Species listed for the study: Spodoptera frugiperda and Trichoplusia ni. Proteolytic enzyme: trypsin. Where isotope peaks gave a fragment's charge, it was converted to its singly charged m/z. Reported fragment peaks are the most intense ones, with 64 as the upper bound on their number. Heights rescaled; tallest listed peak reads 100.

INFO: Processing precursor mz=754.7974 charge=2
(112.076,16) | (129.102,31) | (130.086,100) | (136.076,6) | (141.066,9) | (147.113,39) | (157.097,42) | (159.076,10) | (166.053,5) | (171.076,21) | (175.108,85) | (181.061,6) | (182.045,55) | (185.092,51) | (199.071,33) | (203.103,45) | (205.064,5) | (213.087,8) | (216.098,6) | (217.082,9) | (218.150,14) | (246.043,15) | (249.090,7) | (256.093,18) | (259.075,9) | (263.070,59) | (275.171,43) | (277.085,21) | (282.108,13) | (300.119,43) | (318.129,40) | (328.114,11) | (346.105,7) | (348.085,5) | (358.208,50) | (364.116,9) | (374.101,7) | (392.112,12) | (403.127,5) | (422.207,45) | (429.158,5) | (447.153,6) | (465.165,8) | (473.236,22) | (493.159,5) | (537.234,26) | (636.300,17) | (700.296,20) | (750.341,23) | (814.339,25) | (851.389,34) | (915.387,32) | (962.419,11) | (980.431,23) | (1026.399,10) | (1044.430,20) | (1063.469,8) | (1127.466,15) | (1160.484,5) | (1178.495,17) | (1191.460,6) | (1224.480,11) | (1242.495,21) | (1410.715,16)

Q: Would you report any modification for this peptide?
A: Yes, the peptide has oxidation on M4 and oxidation on M10.

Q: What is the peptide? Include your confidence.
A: TTDM[Oxidation]ETNYDM[Oxidation]GAK, 0.99

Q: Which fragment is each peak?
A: 130.086 is y1-NH3 | 175.108 is a2 | 263.070 is internal DM[Oxidation] | 185.092 is b2-H2O | 358.208 is y4-CH4SO | 422.207 is y4 | 203.103 is b2 | 300.119 is b3-H2O | 275.171 is y3 | 318.129 is b3 | 147.113 is y1 | 851.389 is y8-CH4SO | 199.071 is internal TD-H2O | 915.387 is y8 | 129.102 is y1-H2O | 537.234 is y5 | 814.339 is y7 | 750.341 is y7-CH4SO | 980.431 is y9-CH4SO | 473.236 is y5-CH4SO | 1242.495 is y11-CH4SO | 277.085 is internal M[Oxidation]E | 1044.430 is y9 | 700.296 is y6 | 636.300 is y6-CH4SO | 1127.466 is y10-CH4SO | 218.150 is y2 | 392.112 is internal DM[Oxidation]E | 217.082 is internal TD | 364.116 is internal TDM[Oxidation] | 259.075 is internal M[Oxidation]E-H2O | 465.165 is b4 | 374.101 is internal DM[Oxidation]E-H2O | 346.105 is internal TDM[Oxidation]-H2O | 249.090 is internal M[Oxidation]E-CO | 447.153 is b4-H2O | 136.076 is Y immonium | 1191.460 is y10 | 216.098 is internal TN | 205.064 is internal M[Oxidation]G | 493.159 is internal TDM[Oxidation]E

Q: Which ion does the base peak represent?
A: For m/z 130.086, the assignment is y1-NH3: the last residue (K), charge 1+ after loss of ammonia.